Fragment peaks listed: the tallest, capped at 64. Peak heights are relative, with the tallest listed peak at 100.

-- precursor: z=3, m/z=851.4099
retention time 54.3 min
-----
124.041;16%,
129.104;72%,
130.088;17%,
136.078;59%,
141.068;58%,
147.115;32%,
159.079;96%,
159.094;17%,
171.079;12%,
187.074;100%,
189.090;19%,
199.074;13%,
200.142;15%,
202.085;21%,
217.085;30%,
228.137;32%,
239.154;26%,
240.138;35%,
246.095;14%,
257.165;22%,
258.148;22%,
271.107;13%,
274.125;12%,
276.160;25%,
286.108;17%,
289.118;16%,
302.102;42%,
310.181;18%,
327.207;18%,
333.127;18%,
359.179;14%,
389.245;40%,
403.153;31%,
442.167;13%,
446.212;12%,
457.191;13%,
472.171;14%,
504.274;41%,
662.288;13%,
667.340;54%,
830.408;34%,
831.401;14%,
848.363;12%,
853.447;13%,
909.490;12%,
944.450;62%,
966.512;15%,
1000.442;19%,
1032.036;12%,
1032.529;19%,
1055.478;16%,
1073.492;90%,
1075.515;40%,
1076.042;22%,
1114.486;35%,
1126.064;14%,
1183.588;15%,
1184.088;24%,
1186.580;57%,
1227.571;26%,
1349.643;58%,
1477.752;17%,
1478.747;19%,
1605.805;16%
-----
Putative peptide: GEDTSMNLVQKYLEN[+0.9840]YYDLKK
Probability: 0.70
Runners-up: GEDTSMNLVQ[+0.9840]KYLENYYDLKK, probability 0.20
From protein: Stromelysin-1 (MMP3, P08254) | Location: 26-46 | Species: Homo sapiens | Precursor neutral mass: 2551.208 Da
Ions assigned (first sequence): y1 147.115, y9 1186.580, y10 1349.643, y11 1477.752, y12 1605.805, y14++ 909.490, y15++ 966.512, y16++ 1032.036, y18++ 1126.064, y19++ 1183.588, b2 187.074, b3 302.102, b4 403.153, y1-H2O 129.104, y1-NH3 130.088, b5-H2O 472.171, a2 159.079, imm Y 136.078, y16++ isotope 1032.529, y19++ isotope 1184.088, y11 isotope 1478.747

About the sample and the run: Sample organism: Homo sapiens. Protein cleavage by trypsin. The peptide ions were fragmented by HCD.